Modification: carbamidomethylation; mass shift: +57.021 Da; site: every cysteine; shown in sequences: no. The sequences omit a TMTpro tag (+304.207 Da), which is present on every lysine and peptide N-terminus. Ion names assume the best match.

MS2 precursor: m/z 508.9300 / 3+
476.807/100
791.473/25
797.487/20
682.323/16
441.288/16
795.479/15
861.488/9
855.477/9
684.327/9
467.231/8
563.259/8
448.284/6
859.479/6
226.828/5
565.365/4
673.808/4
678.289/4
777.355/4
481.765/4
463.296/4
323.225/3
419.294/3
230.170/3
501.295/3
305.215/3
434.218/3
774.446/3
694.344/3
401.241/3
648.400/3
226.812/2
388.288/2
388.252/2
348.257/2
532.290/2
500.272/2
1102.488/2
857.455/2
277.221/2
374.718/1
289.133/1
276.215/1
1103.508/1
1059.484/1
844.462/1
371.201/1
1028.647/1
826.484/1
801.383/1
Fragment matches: 434.218: y3 +QMR | 563.259: y4 +E | 678.289: y5 +D | 777.355: y6 +V | 467.231: y7 2+ +R | 374.718: b4 2+ | 481.765: b6 2+ +VD | 289.133: y2-NH3 | 1102.488: y9-NH3 | 305.215: intact tag
Peptide call: TADRVDEQMR
Assignment confidence: 0.90
Modified residues: only the fixed ones | Chemical formula: C55[13C]7H106N18[15N]2O22S | Precursor mass error: -0.3 ppm | Share of listed intensity explained: 11% | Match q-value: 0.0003

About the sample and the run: Enzyme used for proteolysis: trypsin. Tandem mass spectra were obtained on Orbitrap Fusion Lumos.